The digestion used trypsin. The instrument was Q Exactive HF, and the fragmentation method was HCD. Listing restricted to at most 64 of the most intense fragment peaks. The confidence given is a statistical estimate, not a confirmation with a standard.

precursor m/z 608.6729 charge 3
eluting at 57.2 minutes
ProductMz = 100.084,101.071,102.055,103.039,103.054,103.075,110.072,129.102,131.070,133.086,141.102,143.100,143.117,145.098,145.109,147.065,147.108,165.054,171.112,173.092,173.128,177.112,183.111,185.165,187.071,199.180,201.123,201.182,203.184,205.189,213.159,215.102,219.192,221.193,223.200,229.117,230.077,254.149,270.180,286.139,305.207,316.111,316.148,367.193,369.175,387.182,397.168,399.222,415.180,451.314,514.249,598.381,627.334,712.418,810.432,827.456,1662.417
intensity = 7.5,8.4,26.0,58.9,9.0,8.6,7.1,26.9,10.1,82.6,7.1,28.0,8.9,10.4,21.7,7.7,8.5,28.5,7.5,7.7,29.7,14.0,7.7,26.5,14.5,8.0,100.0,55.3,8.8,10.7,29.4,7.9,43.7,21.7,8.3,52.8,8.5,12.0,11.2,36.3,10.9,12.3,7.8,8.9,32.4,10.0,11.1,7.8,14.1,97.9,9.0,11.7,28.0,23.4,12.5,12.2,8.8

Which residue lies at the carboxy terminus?
Lysine (K)

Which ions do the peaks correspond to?
451.314 y1 +K(+304.21) | 598.381 y2 +F | 712.418 y3 +N | 827.456 y4 +D | 229.117 b2 +VE | 415.180 b4 +EG | 514.249 b5 +V | 627.334 b6 +L | 810.432 y4-17 | 397.168 b4-18 | 201.123 a2 | 387.182 a4 | 270.180 int GVL | 286.139 int EGV | 316.111 int EEG | 316.148 int TVD | 399.222 int EGVL | 102.055 imm(E)

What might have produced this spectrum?
VEEGVLVATVDNFK(+304.21) 0.99

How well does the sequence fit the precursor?
The mass error is -0.8 ppm, as the calculated m/z is 608.6734.

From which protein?
Protein disulfide-isomerase (Pdi, P54399), residues 25 to 38.

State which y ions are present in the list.
y1, y2, y3 and y4.

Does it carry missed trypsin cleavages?
Count: 0.